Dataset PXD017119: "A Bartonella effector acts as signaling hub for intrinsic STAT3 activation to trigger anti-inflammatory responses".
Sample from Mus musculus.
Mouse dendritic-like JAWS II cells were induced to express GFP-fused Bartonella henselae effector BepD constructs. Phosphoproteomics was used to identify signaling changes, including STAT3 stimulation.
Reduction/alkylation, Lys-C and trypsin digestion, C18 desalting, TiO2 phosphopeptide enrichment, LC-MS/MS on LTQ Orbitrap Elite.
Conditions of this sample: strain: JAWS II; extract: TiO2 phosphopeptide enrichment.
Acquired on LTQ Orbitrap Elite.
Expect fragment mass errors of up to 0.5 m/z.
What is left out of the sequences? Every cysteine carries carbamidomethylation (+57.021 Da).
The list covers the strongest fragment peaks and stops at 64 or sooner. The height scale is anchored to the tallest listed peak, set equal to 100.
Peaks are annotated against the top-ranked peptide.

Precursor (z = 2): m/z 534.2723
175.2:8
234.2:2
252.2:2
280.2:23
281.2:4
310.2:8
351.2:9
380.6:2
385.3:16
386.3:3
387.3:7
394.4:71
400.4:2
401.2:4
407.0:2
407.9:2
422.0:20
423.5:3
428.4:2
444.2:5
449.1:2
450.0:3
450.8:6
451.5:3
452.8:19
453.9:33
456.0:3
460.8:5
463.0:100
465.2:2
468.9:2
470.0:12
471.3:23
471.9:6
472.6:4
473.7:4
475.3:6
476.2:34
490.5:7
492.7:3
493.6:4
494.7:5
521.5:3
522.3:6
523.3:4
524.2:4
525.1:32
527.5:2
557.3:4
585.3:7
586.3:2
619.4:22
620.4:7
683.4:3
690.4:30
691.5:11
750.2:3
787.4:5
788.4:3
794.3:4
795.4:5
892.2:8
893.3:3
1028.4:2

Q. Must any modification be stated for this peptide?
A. Yes, list phosphorylation on S1.

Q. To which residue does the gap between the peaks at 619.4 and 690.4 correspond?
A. The peaks are 71.0 apart, matching alanine (A) with residue mass 71.0.

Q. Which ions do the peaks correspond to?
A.
mz,ion
394.4,y7(2+)
525.1,precursor-18(2+)
690.4,y6
280.2,b3-98
619.4,y5
385.3,y3
691.5,y6 13C
351.2,b4-98
175.2,y1
585.3,b6-98
620.4,y5 13C
522.3,y4
787.4,y7
795.4,b8-98
386.3,y3 13C
788.4,y7 13C
683.4,b6
449.1,b4
586.3,b6-98 13C

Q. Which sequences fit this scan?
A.
1. S(+79.97)LPAPHPIR	confident, 99%

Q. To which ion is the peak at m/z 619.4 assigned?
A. The ion y5 gives the peak at m/z 619.4; it corresponds to the last 5 residues (PHPIR), charge 1+.

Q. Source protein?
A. Centromere-associated protein E (Cenpe, Q6RT24), residues 2426 to 2434.

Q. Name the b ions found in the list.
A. b4 and b6.

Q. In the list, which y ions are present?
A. y1, y3, y4, y5, y6 and y7.